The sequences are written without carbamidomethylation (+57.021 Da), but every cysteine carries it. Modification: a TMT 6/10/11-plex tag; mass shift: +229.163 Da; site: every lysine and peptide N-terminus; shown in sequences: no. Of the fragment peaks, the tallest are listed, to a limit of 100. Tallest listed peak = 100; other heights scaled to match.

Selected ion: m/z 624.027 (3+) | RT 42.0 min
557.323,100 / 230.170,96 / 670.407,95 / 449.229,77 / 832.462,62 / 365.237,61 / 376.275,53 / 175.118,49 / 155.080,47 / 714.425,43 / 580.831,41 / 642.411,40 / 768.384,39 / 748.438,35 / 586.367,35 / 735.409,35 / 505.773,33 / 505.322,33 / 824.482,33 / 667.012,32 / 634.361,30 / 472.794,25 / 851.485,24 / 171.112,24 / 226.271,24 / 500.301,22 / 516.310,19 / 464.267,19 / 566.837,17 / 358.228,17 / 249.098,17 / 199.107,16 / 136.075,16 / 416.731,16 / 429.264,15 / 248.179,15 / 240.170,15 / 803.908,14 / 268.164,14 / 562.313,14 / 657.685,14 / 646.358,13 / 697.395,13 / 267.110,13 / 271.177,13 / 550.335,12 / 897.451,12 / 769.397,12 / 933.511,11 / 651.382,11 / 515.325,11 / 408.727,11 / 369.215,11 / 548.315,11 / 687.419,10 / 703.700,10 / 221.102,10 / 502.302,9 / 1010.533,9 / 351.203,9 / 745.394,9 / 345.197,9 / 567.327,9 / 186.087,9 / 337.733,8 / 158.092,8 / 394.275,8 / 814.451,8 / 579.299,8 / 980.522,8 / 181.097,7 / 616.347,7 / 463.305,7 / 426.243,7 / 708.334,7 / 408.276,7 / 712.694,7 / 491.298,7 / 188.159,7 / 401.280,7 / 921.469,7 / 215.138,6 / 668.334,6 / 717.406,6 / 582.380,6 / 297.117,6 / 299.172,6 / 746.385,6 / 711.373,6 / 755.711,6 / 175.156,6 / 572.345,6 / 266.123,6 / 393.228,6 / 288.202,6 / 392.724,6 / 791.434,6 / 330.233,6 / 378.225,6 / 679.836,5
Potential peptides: {"QAAGIPGITPTEEK": "99%"}
Mods: only the fixed ones | Calculated monoisotopic mass: 1869.0613 Da | Share of listed intensity explained: 37% | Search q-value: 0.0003 | Taxon: Homo sapiens | Neutral mass: 1869.059 Da | Order not shown by the fragments: P6-G7
Ion assignments: [(376.275, "y1"), (505.322, "y2"), (634.361, "y3"), (735.409, "y4"), (832.462, "y5"), (416.731, "y5²⁺"), (933.511, "y6"), (358.228, "b1"), (429.264, "b2"), (500.301, "b3"), (557.323, "b4"), (670.407, "b5"), (824.482, "b7"), (616.347, "y3-H2O"), (717.406, "y4-H2O"), (814.451, "y5-H2O"), (330.233, "a1"), (642.411, "a5"), (268.164, "int(GIP)"), (369.215, "int(PGIT)"), (230.170, "cleaved tag")]

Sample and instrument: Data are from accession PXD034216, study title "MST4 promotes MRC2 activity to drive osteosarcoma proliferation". Source species: Homo sapiens. The sample: strain: SaOS-2; material: osteosarcoma cells; tmt mix: MST4 overexpression and empty vector control, three replicates each. enzyme=trypsin. Instrument used: Orbitrap Fusion. Fragmentation used: HCD.